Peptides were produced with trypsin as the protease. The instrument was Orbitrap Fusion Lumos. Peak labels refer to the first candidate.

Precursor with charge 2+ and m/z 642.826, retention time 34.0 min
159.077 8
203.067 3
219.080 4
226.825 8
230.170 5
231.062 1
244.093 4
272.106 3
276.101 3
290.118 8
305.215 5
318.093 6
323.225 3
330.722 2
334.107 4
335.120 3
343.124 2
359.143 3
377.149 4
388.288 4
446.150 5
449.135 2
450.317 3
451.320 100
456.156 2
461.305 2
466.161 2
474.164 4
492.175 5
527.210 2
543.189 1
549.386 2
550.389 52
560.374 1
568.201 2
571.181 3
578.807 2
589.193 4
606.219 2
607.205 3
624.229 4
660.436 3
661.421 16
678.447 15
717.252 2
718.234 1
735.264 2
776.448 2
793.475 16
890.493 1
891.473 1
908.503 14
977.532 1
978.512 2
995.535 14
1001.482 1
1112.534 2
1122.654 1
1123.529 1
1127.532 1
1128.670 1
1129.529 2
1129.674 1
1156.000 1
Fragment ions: b2 159.077, int SD 203.067, int MS 219.080, int DD 231.062, int DQ 244.093, b3-H2O 272.106, int GMS 276.101, b3 290.118, intact tag 305.215, int SDD 318.093, int MSD 334.107, b4-H2O 359.143, b4 377.149, int SDDQ 446.150, int MSDD 449.135, y1 451.320, b5-H2O 474.164, b5 492.175, y2 550.389, b6-H2O 589.193, b6 607.205, y3-H2O 660.436, y3-NH3 661.421, y3 678.447, b7-H2O 717.252, b7-NH3 718.234, b7 735.264, y4-NH3 776.448, y4 793.475, y5-H2O 890.493, y5-NH3 891.473, y5 908.503, y6-H2O 977.532, y6-NH3 978.512, y6 995.535
Rank 1: TGMSDDQVK(tmtpro) (prob. 99%)
Formula: C46[13C]7H90N12[15N]2O20S
Backbone bonds with an ion: 7 of 8
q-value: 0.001
Source protein: Uncharacterized protein (Bd0952, Q6MPA7)
Taxon: Bdellovibrio bacteriovorus
Measured neutral mass: 1283.637 Da